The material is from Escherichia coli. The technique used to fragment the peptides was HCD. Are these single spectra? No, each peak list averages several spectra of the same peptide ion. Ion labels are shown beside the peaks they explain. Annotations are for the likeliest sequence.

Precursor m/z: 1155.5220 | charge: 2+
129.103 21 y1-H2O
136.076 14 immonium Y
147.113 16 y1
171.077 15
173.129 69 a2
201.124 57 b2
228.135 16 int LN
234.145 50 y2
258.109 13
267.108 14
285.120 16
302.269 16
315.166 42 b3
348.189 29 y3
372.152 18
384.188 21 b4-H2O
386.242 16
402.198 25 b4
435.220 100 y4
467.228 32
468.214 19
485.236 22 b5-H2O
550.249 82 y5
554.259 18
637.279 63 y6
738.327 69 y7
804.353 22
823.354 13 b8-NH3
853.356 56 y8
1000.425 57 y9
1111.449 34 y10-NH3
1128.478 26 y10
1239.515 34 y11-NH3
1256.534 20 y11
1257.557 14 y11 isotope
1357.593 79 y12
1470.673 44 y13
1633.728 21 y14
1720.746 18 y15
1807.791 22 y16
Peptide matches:
* SLNSTSSYLTQQFDTSN[Deamidated]SNSK (firm)
Molecular formula: C95H148N26O41 | Order taken from the database: S1-L2